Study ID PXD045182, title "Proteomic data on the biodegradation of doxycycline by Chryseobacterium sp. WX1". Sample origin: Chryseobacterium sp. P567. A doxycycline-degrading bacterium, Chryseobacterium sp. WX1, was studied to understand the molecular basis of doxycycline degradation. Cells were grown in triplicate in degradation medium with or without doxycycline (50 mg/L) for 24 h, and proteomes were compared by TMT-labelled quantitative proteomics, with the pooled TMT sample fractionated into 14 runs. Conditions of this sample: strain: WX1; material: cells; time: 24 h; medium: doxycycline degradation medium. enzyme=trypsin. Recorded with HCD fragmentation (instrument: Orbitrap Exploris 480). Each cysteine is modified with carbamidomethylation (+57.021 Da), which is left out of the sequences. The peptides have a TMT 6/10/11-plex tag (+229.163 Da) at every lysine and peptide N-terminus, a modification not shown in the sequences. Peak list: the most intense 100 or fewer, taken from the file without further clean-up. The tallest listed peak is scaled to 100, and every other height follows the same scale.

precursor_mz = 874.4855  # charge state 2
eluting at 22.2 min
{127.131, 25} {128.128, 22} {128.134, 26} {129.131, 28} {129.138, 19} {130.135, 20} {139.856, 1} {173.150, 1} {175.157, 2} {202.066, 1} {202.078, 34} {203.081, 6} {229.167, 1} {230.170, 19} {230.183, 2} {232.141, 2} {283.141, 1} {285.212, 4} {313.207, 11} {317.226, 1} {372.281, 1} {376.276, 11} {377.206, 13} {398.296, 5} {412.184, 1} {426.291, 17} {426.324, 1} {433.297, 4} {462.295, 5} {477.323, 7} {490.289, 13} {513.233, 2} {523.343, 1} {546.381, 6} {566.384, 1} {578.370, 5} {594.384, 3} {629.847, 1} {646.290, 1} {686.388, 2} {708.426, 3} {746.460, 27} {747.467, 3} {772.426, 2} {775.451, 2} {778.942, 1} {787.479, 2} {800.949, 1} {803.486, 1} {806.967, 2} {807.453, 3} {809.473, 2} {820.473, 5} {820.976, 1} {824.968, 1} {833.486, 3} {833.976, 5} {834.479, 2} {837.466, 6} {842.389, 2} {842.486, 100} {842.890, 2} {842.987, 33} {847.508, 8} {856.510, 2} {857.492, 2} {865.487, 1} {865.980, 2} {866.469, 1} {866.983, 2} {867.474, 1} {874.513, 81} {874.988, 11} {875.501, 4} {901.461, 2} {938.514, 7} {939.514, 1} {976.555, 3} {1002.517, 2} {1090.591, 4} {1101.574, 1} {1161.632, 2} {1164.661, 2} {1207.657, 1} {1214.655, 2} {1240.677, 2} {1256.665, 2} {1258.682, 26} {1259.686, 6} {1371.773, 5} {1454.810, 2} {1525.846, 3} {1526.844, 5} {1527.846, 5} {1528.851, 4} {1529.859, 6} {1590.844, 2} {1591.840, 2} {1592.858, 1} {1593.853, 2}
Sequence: M[Oxidation]LPANETPATTK
Match probability: 99%
PTMs: oxidation on M1; Theoretical neutral mass: 1746.9592 Da; Mass error: -1.6 ppm; Bond coverage: 10 of 11; Precursor neutral mass: 1746.956 Da
Fragment assignments: 127.131 reporter ion; 128.128 reporter ion; 128.134 reporter ion; 129.131 reporter ion; 129.138 reporter ion; 130.135 reporter ion; 230.170 tag ion; 283.141 internal PAN; 376.276 y1; 377.206 b1; 412.184 internal PANE; 426.291 b2-64; 462.295 a2; 477.323 y2; 490.289 b2; 513.233 internal PANET; 523.343 b3-64; 578.370 y3; 594.384 b4-64; 629.847 y10(2+); 686.388 y11(2+); 708.426 b5-64; 746.460 y5; 747.467 y5 iso1; 772.426 b5; 837.466 b6-64; 842.486 precursor-64(2+); 842.987 precursor-64(2+) iso1; 847.508 y6; 865.487 precursor-18(2+); 865.980 precursor-17(2+); 901.461 b6; 938.514 b7-64; 939.514 b7-64 iso1; 976.555 y7; 1002.517 b7; 1090.591 y8; 1161.632 y9; 1207.657 b10-64; 1240.677 y10-18; 1258.682 y10; 1259.686 y10 iso1; 1371.773 y11